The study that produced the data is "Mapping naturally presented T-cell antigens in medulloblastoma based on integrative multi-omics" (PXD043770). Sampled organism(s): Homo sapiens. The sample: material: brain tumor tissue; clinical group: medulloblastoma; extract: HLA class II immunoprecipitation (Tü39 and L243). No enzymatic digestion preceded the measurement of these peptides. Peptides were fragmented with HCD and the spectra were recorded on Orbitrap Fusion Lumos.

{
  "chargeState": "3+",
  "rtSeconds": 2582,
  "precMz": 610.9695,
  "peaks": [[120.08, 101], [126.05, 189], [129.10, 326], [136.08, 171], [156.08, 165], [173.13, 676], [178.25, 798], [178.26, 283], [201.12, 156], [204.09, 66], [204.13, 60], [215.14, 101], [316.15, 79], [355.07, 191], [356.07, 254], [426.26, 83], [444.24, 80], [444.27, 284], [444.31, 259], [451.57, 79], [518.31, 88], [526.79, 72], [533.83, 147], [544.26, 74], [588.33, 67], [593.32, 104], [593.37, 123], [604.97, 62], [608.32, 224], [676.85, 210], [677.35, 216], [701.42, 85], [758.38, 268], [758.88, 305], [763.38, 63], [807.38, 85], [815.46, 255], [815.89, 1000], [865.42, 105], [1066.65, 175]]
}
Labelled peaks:
y4+: 518.31
y8++: 526.79
y9++ +Y: 608.32
y10++ +H: 676.85
y11++ +Y: 758.38
y12++ +D: 815.89
y12+++: 544.26
y13++ +V: 865.42
b2+ +TV: 201.12
b3+ +D: 316.15
y12-NH3++: 807.38
a2+: 173.13
parent-H2O+++: 604.97
imm F: 120.08
imm Y: 136.08
y10++ isotope: 677.35
y11++ isotope: 758.88
Rank 1: TVDYHYSRQYPVFR (confidence 0.99)
PTMs: none
Chemical formula: C85H119N23O23
Monoisotopic mass: 1829.8849 Da
Share of listed intensity explained: 48%
Bond coverage: 7 of 13
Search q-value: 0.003
Order taken from the database: S7-Y10, P11-R14